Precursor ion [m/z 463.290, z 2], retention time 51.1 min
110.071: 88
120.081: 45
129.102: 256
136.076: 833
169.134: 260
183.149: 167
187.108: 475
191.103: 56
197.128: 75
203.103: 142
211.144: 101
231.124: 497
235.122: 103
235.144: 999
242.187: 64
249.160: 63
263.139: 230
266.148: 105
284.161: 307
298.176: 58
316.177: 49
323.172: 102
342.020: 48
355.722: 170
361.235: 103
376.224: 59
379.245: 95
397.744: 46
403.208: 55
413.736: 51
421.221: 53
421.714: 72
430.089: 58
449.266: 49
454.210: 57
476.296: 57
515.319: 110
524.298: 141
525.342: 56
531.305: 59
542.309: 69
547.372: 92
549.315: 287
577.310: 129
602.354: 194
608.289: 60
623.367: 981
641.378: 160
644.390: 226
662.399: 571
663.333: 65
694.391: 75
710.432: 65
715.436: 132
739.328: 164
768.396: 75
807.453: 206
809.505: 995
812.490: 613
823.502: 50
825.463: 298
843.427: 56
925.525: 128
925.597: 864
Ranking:
* LPLSPVKTA - high
Mods: none
Monoisotopic mass: 924.5644 Da
Intensity explained: 11%
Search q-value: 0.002
Protein match: Ankyrin repeat and LEM domain-containing protein 2 (ANKLE2, Q86XL3)
Protein positions: 265-273
Fragment ions: 183.149 a2 | 191.103 y2 | 211.144 b2 | 249.160 y5-H2O++ | 397.744 y8-H2O++ | 515.319 y5 | 602.354 y6 | 715.436 y7 | 812.490 y8

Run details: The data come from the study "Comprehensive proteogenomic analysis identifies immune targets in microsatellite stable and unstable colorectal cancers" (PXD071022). organism=Homo sapiens. The sample: material: primary tumor tissue (colon); clinical group: colorectal adenocarcinoma; extract: HLA class I peptides (W6/32 immunoprecipitation). No protease was added before measurement. Instrument = Orbitrap Ascend.